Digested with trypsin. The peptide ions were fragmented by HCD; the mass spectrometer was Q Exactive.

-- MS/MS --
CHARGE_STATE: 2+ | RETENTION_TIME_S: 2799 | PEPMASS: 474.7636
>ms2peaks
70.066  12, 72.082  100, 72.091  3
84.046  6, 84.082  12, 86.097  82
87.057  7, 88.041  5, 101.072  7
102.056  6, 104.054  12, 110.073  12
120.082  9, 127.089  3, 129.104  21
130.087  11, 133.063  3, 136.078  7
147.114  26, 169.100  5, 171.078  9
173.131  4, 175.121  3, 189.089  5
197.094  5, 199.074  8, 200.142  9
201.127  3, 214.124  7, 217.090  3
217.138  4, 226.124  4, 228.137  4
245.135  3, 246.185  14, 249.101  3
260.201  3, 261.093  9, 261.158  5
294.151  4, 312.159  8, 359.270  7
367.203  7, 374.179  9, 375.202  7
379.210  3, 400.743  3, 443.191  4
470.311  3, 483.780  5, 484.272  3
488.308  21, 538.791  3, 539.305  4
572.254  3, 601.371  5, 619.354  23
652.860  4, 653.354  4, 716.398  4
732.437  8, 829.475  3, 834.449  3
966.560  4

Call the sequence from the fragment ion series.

Precursor record: m/z 474.7636 | charge 2+ | neutral mass 947.513 Da.

y-ion series, C-terminus onward, starting at 19.018 (water plus a proton):
y1 147.114: +128.096 = K
y2 246.185: +99.071 = V
y3 359.270: +113.085 = L/I
y4 488.308: +129.038 = E
y5 619.354: +131.046 = M
y6 732.437: +113.083 = L/I
The gap from the last y ion to the whole peptide (MH+) is 216.08, which corresponds to possibly D + T, or E + S

Together the steps give [216.08]LMELVK, with each open stretch written as its mass. Any L could be I.

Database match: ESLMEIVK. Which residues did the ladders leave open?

Gap 216.08 -> ES (216.075)
Calculated mass 947.500 Da; observed 947.513 Da.

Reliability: secure, 99%
Fragment assignments:
  147.114 y1+ +K
  246.185 y2+ +V
  359.270 y3+ +I
  488.308 y4+ +E
  619.354 y5+ +M
  732.437 y6+ +L
  129.104 y1-H2O+
  130.087 y1-NH3+
  470.311 y4-H2O+
  199.074 b2-H2O+
  312.159 b3-H2O+
  443.191 b4-H2O+
  572.254 b5-H2O+
  102.056 a1+
  189.089 a2+
  173.131 internal SL-CO
  201.127 internal SL
  217.138 internal LM-CO
  245.135 internal LM
  261.093 internal ME
  374.179 internal LME
  72.082 V immonium
  84.046 E-H2O immonium
  84.082 K-NH3 immonium
  86.097 L/I immonium
  104.054 M immonium